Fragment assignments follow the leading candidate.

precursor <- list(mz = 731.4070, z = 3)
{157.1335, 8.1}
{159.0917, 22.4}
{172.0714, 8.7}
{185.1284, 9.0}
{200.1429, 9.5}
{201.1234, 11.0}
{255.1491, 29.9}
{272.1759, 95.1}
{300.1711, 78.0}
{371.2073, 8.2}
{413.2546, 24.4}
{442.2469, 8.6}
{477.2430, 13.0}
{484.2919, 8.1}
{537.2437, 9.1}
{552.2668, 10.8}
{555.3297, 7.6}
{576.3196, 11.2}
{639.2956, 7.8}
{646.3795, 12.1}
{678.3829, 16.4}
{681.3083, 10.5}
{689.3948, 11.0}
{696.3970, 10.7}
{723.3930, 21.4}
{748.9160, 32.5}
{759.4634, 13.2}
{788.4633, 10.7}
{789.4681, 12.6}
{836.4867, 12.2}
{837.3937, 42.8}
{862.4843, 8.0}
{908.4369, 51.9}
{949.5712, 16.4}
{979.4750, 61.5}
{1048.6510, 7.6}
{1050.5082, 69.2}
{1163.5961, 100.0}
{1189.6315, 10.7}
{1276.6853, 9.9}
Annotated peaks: 646.38 y6, 759.46 y7 +L, 1189.63 y11, 748.92 y14^2 +PPL, 696.40 b6, 678.38 b6-H2O, 201.12 a2
Peptide: EVKEPLPPLSEDVLLDALSK
How sure: low
Probable co-eluting peptide: WLLAAAGVEFEEK/2 at m/z 731.88, with 300.17 b2, 413.25 b3, 484.29 b4, 552.27 y4, 555.33 b5, 681.31 y5, 908.44 y8, 979.48 y9, 1050.51 y10, 1163.60 y11, 1276.69 y12

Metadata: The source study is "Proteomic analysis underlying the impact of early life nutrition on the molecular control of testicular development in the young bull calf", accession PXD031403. Sampled organism(s): Bos taurus. Holstein bull calves were fed a high or moderate plane of nutrition for the first 12 weeks of life. Testes parenchyma proteomes were compared to see how early life nutrition affects testicular development. Experimental condition: material: testes parenchyma. Cleaved with trypsin. The instrument was Q Exactive, and the fragmentation method was HCD.